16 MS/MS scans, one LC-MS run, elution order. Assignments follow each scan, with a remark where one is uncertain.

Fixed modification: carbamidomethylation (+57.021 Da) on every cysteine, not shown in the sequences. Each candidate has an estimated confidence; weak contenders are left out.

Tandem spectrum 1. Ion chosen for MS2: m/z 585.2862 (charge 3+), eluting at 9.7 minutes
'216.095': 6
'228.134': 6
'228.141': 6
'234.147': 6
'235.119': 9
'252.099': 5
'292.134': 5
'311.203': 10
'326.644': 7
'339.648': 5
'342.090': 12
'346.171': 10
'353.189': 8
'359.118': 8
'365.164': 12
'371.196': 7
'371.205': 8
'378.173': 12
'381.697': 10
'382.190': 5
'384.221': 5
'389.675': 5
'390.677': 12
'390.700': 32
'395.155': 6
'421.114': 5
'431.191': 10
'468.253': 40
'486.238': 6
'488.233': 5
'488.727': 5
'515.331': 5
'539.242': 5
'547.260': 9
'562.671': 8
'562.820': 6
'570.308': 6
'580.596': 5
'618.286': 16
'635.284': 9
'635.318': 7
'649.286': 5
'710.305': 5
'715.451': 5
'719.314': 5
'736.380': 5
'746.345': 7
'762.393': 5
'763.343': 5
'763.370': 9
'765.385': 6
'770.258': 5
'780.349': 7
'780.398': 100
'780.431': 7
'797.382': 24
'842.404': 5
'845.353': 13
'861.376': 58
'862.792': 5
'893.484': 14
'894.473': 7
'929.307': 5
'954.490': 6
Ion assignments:
763.370	y6
382.190	y6^2+
762.393	b6
381.697	b6^2+
746.345	y6-NH3
Candidates, best first:
1) KFVCLNDNIDHNHK: tentative, 40%
Measured neutral mass: 1752.837 Da

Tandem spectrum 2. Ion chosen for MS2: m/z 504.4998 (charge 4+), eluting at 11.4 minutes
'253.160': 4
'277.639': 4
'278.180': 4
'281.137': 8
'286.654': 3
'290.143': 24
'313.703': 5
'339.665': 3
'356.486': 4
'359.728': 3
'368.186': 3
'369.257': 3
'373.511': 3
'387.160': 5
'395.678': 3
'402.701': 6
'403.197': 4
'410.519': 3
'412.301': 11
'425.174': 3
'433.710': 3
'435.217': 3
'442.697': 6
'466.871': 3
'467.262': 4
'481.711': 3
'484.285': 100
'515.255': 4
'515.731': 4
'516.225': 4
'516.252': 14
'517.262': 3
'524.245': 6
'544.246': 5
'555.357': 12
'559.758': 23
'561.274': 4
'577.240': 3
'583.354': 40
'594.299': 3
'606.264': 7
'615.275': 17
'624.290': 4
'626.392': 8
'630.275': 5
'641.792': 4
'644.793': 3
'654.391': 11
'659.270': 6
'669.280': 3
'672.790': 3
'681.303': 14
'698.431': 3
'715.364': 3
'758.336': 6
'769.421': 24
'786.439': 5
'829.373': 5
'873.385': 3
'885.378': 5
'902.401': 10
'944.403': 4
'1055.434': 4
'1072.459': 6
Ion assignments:
583.354	b5
654.391	b6
769.421	b7
339.665	y6-H2O^2+
555.357	a5
626.392	a6
Candidates, best first:
1) LLVEQADQGAFFGEEKSF: tentative, 60%
Measured neutral mass: 2013.970 Da

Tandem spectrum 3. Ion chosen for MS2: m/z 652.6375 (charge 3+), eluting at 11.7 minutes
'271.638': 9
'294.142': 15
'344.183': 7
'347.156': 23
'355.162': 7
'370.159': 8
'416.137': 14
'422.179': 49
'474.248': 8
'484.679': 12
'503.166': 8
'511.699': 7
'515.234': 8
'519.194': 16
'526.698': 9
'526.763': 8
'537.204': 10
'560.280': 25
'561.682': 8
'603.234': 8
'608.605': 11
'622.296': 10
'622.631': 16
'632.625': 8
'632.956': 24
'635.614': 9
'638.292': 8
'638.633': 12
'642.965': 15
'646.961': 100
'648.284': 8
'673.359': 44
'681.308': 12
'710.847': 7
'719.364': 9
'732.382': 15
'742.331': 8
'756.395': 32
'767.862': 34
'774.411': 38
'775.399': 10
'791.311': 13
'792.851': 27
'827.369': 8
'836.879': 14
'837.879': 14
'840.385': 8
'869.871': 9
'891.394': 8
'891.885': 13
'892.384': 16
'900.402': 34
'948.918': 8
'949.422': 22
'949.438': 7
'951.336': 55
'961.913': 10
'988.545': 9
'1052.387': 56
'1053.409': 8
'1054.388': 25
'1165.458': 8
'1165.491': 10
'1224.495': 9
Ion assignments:
422.179	y3
537.204	y4
347.156	y5^2+
484.679	y7^2+
742.331	y12^2+
792.851	y13^2+
900.402	y15^2+
560.280	b5
673.359	b6
774.411	b7
988.545	b9
767.862	b13^2+
891.394	b15^2+
519.194	y4-H2O
791.311	y6-NH3
951.336	y7-NH3
1052.387	y8-NH3
526.698	y8-NH3^2+
1165.458	y9-NH3
827.369	y14-H2O^2+
891.885	y15-NH3^2+
271.638	b5-H2O^2+
756.395	b7-H2O
646.961	p-NH3^3+
892.384	y15-NH3^2+ isotope
Candidates, best first:
1) RQSTSLTLTCDRDCSR: firm, 99%
Elemental formula: C74H130N28O30S2; Precursor error: -2.2 ppm; Measured neutral mass: 1954.891 Da

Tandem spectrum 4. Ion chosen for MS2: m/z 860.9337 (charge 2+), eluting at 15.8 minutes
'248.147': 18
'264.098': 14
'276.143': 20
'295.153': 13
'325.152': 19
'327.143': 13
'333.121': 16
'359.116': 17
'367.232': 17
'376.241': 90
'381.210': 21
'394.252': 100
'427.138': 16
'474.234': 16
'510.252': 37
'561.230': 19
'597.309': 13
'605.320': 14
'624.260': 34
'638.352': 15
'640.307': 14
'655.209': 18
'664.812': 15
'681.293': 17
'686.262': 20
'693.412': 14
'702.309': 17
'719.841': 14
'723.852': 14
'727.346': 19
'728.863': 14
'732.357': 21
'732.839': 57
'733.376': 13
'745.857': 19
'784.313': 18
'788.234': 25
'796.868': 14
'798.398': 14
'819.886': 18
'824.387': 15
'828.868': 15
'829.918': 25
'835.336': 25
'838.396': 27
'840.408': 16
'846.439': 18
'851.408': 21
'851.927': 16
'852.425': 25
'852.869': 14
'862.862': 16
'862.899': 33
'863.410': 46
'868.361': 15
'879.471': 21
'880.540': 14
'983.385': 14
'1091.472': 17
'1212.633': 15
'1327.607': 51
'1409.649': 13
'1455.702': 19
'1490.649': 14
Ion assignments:
381.210	y3
510.252	y4
1327.607	y12
732.839	y13^2+
394.252	b3
879.471	b8
824.387	y7-H2O
376.241	b3-H2O
597.309	b11-H2O^2+
851.927	p-H2O^2+
852.425	p-NH3^2+
Candidates, best first:
1) KKHPDSSVNFAEFSK: good, 85%
Elemental formula: C77H117N21O24; Precursor error: -3.0 ppm; Measured neutral mass: 1719.853 Da

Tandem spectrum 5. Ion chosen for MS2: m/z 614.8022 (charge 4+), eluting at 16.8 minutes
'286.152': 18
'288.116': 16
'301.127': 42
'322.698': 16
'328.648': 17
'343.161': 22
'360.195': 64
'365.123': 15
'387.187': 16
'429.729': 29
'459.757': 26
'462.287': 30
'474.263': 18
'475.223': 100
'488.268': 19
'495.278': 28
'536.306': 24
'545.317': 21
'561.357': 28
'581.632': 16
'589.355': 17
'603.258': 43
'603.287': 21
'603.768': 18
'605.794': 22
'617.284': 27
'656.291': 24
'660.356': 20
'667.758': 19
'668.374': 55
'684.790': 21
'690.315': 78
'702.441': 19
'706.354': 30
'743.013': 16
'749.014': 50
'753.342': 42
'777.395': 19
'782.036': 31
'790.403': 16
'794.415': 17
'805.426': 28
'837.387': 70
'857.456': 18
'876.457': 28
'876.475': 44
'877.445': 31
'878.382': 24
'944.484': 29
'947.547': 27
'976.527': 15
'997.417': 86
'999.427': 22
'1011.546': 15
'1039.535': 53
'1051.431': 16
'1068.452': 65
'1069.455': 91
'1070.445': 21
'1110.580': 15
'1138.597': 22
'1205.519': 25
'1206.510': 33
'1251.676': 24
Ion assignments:
360.195	y3
475.223	y4
603.287	y5
690.315	y6
837.387	y7
997.417	y8
1068.452	y9
1205.519	y10
603.258	y10^2+
684.790	y11^2+
702.441	b6
459.757	b8^2+
495.278	b9^2+
1251.676	b11
286.152	y2-NH3
1051.431	y9-NH3
536.306	b10-NH3^2+
288.116	int. TDA
387.187	int. TDAV
Candidates, best first:
1) LVVRPHTDAVYHACFSQDGQR: firm, 99%
Elemental formula: C106H162N34O32S; Precursor error: -0.7 ppm; Measured neutral mass: 2455.180 Da

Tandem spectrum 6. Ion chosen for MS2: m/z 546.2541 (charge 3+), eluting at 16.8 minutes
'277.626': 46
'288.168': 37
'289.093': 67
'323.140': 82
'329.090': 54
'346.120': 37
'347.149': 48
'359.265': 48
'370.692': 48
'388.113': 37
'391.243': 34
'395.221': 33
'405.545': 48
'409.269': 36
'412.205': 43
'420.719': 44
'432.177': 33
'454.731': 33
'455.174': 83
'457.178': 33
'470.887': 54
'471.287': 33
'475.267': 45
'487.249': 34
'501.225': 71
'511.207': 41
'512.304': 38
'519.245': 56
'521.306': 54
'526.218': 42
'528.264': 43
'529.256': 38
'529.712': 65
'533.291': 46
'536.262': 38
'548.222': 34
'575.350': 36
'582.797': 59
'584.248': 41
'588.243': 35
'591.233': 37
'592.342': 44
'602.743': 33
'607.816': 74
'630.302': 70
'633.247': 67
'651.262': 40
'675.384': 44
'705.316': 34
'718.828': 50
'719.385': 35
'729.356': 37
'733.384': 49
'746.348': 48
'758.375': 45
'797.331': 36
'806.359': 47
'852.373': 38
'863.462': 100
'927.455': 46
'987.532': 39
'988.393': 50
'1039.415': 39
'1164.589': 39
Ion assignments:
521.306	y4
592.342	y5
420.719	y7^2+
927.455	y8
289.093	b3
797.331	b8
412.205	y7-NH3^2+
863.462	y8-CH4SO
Candidates, best first:
1) GACANHVSTM(+15.99)ANFLK: good, 90%
Elemental formula: C68H109N21O22S2; Precursor error: -5.7 ppm; Measured neutral mass: 1635.740 Da

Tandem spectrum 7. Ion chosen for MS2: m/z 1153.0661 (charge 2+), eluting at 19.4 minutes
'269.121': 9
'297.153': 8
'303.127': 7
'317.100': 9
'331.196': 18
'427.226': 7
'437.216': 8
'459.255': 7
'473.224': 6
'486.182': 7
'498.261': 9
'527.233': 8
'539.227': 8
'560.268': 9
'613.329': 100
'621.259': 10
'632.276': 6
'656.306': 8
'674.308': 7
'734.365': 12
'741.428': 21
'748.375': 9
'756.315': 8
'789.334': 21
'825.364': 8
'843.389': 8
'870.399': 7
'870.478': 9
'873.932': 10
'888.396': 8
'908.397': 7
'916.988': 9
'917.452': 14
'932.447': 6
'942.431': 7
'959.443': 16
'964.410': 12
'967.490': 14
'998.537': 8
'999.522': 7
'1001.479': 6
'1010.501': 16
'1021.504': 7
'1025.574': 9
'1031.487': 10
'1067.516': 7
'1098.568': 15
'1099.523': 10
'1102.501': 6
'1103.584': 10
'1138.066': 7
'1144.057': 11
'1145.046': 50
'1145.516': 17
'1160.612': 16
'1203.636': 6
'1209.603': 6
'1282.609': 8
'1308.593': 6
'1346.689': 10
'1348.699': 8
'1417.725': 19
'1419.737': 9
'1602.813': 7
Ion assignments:
331.196	y3
459.255	y4
613.329	y6
741.428	y7
1160.612	y10
1346.689	y11
1417.725	y12
560.268	b6
674.308	b7
789.334	b8
888.396	b9
959.443	b10
1145.516	b11
1308.593	b12
1031.487	b19^2+
498.261	y5-H2O
1001.479	y18-NH3^2+
269.121	b3-H2O
656.306	b7-H2O
870.399	b9-H2O
942.431	b10-NH3
1144.057	p-H2O^2+
Candidates, best first:
1) ASQSVSNDVAWYQQKPGQSPK: firm, 99%
Elemental formula: C100H153N29O34; Precursor error: +1.8 ppm; Measured neutral mass: 2304.118 Da

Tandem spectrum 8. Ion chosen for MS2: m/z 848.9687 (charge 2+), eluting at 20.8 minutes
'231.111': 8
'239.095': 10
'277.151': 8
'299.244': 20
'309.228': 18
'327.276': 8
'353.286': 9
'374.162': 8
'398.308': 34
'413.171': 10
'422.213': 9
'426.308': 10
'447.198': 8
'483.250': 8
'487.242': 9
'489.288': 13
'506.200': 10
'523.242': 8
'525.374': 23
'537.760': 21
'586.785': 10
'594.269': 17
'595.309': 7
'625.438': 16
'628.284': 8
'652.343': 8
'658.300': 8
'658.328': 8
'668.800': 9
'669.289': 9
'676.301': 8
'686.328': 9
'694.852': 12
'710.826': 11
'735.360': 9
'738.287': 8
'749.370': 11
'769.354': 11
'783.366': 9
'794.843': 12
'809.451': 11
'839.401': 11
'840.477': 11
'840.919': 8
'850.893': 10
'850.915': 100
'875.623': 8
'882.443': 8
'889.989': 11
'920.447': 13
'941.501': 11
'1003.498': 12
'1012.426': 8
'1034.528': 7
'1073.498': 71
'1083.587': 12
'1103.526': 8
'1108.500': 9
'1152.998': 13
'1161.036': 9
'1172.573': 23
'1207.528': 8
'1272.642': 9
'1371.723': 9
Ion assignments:
489.288	y3
1073.498	y8
1172.573	y9
586.785	y9^2+
426.308	b4
525.374	b5
309.228	b3-H2O
299.244	a3
398.308	a4
Candidates, best first:
1) KVVVVVPNEEDWKR: good, 90%
Elemental formula: C77H125N21O22; Precursor error: -4.7 ppm; Measured neutral mass: 1695.923 Da

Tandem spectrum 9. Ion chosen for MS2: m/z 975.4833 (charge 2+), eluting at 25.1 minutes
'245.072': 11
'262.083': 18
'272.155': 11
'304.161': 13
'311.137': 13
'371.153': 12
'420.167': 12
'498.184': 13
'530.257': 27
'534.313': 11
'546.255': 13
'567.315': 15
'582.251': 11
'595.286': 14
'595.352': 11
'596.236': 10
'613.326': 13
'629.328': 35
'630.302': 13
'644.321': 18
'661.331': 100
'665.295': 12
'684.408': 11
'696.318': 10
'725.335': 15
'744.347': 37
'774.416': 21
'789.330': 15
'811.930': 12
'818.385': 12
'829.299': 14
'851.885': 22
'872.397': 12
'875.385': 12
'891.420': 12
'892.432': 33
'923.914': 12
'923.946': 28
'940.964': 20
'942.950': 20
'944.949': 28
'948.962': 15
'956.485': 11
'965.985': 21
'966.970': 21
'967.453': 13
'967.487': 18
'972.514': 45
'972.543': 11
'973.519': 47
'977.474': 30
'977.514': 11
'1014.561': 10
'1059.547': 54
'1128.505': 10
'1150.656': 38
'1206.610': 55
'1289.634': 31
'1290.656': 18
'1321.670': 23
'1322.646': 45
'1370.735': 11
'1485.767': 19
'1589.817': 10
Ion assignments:
661.331	y6
774.416	y7
972.514	y9
1059.547	y10
1206.610	y11
530.257	b5
629.328	b6
744.347	b7
891.420	b8
1289.634	b12
1485.767	b14
966.970	p-NH3^2+
973.519	y9 isotope
Candidates, best first:
1) TKNDAVDFSPTLPVTCGK: good, 90%
Elemental formula: C84H136N22O29S; Precursor error: -2.2 ppm; Measured neutral mass: 1948.952 Da

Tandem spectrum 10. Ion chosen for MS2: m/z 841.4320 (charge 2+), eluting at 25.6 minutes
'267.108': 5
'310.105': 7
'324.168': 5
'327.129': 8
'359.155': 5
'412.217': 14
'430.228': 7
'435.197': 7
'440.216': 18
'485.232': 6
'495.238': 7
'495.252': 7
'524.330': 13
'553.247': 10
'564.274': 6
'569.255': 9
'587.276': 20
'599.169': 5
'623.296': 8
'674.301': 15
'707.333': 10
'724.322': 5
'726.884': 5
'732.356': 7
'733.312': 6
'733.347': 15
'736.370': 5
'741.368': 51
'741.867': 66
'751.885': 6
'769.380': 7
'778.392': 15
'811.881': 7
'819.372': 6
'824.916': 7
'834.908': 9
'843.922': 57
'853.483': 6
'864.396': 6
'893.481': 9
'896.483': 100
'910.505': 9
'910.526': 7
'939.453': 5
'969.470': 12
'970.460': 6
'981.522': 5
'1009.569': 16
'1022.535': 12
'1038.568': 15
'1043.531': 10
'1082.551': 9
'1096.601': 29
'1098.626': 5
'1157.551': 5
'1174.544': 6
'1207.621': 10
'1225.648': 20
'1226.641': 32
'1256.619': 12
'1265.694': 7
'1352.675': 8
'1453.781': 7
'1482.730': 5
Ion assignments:
524.330	y4
853.483	y7
910.505	y8
1038.568	y9
1265.694	y11
893.481	y8-NH3
Candidates, best first:
1) NSSGANLQGELSHVIR: good, 90%
Elemental formula: C69H116N24O25; Precursor error: -2.9 ppm; Measured neutral mass: 1680.849 Da
Probable second peptide in the scan: ETNLESLPLVDTHSK [z=2] - y5 587.276, b6 674.301, y8 896.483, y9 1009.569, y10 1096.601, y11 1225.648

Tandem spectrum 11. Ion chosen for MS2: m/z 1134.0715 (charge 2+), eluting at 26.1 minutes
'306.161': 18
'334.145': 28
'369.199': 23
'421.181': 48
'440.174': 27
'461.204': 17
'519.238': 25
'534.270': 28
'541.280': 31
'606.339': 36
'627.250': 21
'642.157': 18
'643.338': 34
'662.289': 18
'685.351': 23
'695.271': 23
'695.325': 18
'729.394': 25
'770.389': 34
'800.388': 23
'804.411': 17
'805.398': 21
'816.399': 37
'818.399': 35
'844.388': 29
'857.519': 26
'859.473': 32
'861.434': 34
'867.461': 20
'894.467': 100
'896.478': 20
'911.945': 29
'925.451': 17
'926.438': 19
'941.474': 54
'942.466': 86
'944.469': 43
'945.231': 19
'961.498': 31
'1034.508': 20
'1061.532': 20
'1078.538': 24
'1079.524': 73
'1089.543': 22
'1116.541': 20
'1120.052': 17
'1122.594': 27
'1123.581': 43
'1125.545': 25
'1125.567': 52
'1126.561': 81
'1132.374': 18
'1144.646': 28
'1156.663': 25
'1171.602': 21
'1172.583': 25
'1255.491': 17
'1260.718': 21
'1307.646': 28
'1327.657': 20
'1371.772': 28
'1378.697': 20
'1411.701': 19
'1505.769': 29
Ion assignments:
541.280	y4
770.389	y6
942.466	y8
1079.524	y9
1307.646	y11
534.270	b4
861.434	b7
1089.543	b9
925.451	y8-NH3
1061.532	y9-H2O
369.199	b3-H2O
844.388	b7-NH3
804.411	b14-H2O^2+
1125.567	p-NH3^2+
Candidates, best first:
1) ISWFVNNVEVHTAQTQTHR: good, 90%
Elemental formula: C100H151N31O30; Precursor error: +1.8 ppm; Measured neutral mass: 2266.128 Da

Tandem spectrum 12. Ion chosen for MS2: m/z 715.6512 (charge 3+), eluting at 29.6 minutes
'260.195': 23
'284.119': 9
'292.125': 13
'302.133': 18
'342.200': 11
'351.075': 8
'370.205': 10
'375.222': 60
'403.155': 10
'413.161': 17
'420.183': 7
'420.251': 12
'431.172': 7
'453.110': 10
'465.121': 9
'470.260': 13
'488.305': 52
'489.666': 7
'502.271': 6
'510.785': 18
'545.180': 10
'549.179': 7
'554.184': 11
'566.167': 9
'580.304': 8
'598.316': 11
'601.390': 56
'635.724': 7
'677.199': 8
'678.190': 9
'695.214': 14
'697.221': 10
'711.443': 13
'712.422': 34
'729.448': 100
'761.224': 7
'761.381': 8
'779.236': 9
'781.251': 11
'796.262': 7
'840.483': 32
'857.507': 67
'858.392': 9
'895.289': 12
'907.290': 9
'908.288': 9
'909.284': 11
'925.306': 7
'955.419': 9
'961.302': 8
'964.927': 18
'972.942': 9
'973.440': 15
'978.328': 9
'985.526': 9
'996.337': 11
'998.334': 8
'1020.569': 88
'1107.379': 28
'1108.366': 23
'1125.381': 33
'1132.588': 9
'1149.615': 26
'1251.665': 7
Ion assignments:
260.195	y2
375.222	y3
488.305	y4
601.390	y5
Candidates, best first:
1) CEM(+15.99)EAQNQEYNMLLDIK: fair, 70%
2) CEMEAQNQEYNM(+15.99)LLDIK: speculative, 15%
Same sequence; the site is what is uncertain.
Measured neutral mass: 2143.932 Da

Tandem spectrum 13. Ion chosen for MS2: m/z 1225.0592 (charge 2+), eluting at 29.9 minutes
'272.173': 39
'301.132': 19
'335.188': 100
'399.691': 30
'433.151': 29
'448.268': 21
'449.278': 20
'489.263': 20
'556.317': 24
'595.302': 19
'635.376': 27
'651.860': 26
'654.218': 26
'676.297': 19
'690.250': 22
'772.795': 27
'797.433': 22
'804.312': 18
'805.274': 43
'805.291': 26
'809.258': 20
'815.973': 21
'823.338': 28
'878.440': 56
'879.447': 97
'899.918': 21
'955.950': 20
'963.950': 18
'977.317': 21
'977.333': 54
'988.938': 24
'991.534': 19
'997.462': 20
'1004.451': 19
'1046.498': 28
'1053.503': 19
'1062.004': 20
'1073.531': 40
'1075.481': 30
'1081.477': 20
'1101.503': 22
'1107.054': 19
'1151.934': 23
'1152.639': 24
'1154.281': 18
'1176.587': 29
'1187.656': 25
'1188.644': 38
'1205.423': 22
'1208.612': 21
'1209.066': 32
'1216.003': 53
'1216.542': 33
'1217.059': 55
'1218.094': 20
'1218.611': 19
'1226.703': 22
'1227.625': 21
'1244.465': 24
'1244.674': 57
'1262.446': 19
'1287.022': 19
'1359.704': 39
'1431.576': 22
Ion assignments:
335.188	y3
878.440	y8
991.534	y9
1187.656	y11
1244.674	y12
1359.704	y13
433.151	b4
690.250	b6
805.291	b7
977.333	b9
1205.423	b11
1262.446	b12
1227.625	y12-NH3
1101.503	y21-NH3^2+
1244.465	b12-H2O
1216.542	p-NH3^2+
Candidates, best first:
1) TEDSEQDGDLDGPVIDESVLSTK: good, 90%
Elemental formula: C100H161N25O46; Precursor error: +0.4 ppm; Measured neutral mass: 2448.104 Da

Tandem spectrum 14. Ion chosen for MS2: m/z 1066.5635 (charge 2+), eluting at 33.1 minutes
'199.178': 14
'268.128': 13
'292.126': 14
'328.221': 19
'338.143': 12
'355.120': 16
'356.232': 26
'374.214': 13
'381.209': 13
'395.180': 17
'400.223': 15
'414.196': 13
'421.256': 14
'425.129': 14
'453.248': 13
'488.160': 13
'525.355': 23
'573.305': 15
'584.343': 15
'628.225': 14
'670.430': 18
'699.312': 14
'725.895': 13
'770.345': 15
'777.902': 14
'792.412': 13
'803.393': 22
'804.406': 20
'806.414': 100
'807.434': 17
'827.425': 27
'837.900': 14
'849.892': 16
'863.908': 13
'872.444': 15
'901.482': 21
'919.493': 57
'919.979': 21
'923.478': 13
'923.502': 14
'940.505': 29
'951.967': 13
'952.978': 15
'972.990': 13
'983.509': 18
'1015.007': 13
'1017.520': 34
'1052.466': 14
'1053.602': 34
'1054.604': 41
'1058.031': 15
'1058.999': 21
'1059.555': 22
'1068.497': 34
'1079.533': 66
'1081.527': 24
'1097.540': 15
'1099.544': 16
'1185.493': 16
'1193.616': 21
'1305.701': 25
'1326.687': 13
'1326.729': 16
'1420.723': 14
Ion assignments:
374.214	y3
806.414	y7
919.493	y8
1079.533	y9
1305.701	y11
1420.723	y12
952.978	y16^2+
356.232	b3
827.425	b7
940.505	b8
1053.602	b9
1326.729	b11
901.482	y8-H2O
923.478	b8-NH3
1058.031	p-NH3^2+
1054.604	b9 isotope
Candidates, best first:
1) VKQENLDLICIPTSFQAR: firm, 99%
Elemental formula: C93H154N26O29S; Precursor error: +1.3 ppm; Measured neutral mass: 2131.112 Da

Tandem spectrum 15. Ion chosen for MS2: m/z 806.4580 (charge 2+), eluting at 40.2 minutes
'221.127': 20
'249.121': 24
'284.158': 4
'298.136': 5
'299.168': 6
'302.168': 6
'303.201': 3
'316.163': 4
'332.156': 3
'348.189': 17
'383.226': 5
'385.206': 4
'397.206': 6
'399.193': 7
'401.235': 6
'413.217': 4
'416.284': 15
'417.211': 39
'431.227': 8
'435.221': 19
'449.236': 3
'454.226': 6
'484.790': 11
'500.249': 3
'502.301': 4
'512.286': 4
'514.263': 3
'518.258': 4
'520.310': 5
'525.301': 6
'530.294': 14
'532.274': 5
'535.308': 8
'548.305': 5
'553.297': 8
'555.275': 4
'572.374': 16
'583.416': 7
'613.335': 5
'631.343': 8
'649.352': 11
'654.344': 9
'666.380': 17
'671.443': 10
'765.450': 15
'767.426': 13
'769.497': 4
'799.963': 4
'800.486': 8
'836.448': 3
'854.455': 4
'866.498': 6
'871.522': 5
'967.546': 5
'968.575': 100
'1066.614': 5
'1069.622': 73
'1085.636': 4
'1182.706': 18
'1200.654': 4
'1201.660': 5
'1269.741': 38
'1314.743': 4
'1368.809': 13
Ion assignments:
583.416	y5
769.497	y6
1085.636	y9
1200.654	y10
299.168	b3
967.546	y8-NH3
1201.660	y10 isotope
Candidates, best first:
1) VAQLDTSQWPLLLK: good, 90%
Elemental formula: C75H122N18O21; Precursor error: -1.1 ppm; Measured neutral mass: 1610.901 Da

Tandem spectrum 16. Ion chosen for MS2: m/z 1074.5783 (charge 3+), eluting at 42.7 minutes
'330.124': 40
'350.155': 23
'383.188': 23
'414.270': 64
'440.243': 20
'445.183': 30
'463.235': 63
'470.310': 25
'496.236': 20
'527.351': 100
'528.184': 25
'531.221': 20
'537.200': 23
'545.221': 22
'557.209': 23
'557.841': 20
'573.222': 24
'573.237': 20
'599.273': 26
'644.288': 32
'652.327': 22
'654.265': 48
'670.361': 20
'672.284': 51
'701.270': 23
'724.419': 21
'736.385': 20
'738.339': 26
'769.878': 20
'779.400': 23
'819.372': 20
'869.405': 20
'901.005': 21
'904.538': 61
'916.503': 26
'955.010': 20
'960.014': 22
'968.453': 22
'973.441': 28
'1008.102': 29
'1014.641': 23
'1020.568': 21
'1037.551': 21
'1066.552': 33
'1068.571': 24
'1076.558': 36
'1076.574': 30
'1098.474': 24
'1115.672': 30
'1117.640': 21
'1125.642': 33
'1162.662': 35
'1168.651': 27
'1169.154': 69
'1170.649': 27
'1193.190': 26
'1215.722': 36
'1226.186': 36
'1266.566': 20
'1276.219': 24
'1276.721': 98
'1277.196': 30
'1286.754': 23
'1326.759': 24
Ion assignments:
470.310	y4
904.538	y8
557.841	y10^2+
1008.102	y18^2+
1168.651	y21^2+
573.222	b6
672.284	b7
973.441	b10
1326.759	y12-CH4SO
654.265	b7-H2O
545.221	a6
644.288	a7
1068.571	p-H2O^3+
1169.154	y21^2+ isotope
Candidates, best first:
1) GGVDDEVTLSAYITIALLEM(+15.99)PLPVTHPVVR: good, 90%
Elemental formula: C145H237N35O45S; Precursor error: +2.4 ppm; Measured neutral mass: 3220.713 Da

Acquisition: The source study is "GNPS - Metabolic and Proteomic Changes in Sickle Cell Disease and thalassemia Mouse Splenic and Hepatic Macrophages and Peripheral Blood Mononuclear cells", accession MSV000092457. The analysed material came from Mus musculus. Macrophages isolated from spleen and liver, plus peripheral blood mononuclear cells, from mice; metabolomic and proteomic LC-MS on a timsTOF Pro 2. The sample: material: spleen macrophages; health: beta-thalassemia; genotype: Hbbth3/+ (heterozygous beta1/beta2 globin deletion). The proteins had been digested by trypsin. Instrument: timsTOF Pro 2.